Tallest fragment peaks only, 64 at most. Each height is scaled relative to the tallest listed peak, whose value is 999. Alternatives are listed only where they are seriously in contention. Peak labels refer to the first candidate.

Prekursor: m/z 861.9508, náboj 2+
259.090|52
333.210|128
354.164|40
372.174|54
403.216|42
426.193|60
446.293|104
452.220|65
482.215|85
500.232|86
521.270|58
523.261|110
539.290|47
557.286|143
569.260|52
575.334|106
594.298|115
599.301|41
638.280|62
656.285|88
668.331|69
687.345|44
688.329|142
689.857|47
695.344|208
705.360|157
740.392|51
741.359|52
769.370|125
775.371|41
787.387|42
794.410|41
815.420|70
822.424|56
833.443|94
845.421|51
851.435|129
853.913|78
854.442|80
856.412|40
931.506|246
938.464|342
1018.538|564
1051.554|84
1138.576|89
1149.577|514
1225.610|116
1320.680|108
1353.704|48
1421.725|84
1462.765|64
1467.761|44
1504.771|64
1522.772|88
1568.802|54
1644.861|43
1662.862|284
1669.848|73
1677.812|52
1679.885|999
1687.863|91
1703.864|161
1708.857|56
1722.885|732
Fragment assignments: y3 at 333.210, y4 at 446.293, y5 at 575.334, y8 at 931.506, y9 at 1018.538, y10 at 1149.577, y11 at 1320.680, y12 at 1421.725, y13 at 1522.772, b4 at 403.216, b6 at 705.360, y7-NH3 at 815.420, y13-H2O at 1504.771, b5-NH3 at 557.286, b6-H2O at 687.345, b6-NH3 at 688.329, b7-NH3 at 775.371, parent at 1722.885, internal-EEI-H2O at 354.164, internal-EEI at 372.174, internal-QEEI at 500.232
Best candidate: LSTTK(carb)MSVQEEIVSK (0.90)
Theoretical neutral mass: 1721.8870 Da
Matched intensity: 44%
Backbone bonds with an ion: 9 of 14
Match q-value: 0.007
Neutral mass: 1721.887 Da

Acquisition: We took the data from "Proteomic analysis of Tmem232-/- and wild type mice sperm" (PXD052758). organism=Mus musculus. The sample: material: sperm from caudal epididymis; time: 8 weeks old; multiplexed genotypes: Tmem232 knockout and wild type. The proteins were cleaved with trypsin. MS instrument: timsTOF Pro. Fragment m/z values are singly charged equivalents where a charge could be assigned, and as recorded otherwise.